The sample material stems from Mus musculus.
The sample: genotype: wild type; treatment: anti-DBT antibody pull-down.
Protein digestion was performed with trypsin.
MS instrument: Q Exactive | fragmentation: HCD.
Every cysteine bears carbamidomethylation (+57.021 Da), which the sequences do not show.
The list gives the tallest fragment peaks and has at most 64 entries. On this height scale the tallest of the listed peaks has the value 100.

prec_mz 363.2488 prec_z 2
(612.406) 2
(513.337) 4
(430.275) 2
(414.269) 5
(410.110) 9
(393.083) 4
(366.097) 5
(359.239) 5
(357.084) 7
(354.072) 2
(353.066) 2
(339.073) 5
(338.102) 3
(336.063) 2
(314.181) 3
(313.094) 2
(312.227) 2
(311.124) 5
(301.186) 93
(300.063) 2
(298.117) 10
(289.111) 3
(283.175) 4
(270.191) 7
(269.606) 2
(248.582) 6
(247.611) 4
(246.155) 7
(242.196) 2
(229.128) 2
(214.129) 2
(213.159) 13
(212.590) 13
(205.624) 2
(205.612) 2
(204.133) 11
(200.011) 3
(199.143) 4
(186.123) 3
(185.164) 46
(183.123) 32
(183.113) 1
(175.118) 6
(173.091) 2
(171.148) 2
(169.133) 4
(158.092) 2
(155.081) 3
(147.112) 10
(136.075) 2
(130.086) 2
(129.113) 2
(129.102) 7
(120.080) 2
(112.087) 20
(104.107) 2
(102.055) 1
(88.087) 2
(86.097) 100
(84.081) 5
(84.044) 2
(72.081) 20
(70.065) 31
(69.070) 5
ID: IVVIPGK - confident, 99%
PTMs: none
Monoisotopic mass: 724.4847 Da
Intensity explained: 64%
Backbone bonds with an ion: 6 of 6
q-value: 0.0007
Protein: Histone-arginine methyltransferase CARM1 (Carm1, Q9WVG6)
Protein positions: 236-242
Species: Mus musculus
Peak identities: 70.065 -> Imm-P, 72.081 -> Imm-V, 84.081 -> Imm-K-NH3, 86.097 -> Imm-L/I, 129.102 -> y1-H2O+, 130.086 -> y1-NH3+, 147.112 -> y1+, 155.081 -> PG internal, 171.148 -> VV-CO internal, 185.164 -> a2+, 186.123 -> y2-H2O+, 199.143 -> VV internal, 204.133 -> y2+, 213.159 -> b2+, 283.175 -> y3-H2O+, 301.186 -> y3+, 312.227 -> b3+, 414.269 -> y4+, 513.337 -> y5+, 612.406 -> y6+